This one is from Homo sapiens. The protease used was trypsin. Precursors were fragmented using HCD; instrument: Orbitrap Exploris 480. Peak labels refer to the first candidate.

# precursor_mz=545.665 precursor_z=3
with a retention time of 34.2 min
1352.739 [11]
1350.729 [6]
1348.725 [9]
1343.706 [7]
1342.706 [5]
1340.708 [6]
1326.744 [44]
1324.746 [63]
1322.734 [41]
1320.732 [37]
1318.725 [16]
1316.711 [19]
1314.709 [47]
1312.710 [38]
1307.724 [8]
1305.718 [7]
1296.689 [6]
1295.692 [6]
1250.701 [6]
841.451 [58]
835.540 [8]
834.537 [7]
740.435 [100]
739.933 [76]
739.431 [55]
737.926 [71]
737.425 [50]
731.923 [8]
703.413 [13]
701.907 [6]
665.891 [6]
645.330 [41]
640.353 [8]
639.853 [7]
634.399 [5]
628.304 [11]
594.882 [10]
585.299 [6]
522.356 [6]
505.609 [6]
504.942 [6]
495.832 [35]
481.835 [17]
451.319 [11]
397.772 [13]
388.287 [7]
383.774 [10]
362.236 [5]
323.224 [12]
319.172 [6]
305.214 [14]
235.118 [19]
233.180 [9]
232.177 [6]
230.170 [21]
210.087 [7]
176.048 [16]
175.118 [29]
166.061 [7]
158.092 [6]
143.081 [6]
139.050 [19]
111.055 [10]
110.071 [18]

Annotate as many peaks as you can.
175.118 y1 +R, 319.172 y3 +GS, 645.330 y6 +PTQ, 841.451 y8 +PV, 362.236 b1 +(+304.21)-G, 397.772 b2++ +K(+304.21), 495.832 b4++ +PV, 594.882 b6++ +PT, 158.092 y1-NH3, 628.304 y6-NH3, 305.214 tag ion

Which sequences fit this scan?
(+304.21)-GK(+304.21)PVPTQGSR, probability 99%

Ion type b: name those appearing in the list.
b1, b2, b4 and b6.

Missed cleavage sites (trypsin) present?
None.

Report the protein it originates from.
2',3'-cyclic-nucleotide 3'-phosphodiesterase (CNP, P09543), residues 401 to 410.

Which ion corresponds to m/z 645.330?
The peak at m/z 645.330 is y6: the last 6 residues (PTQGSR), charge 1+.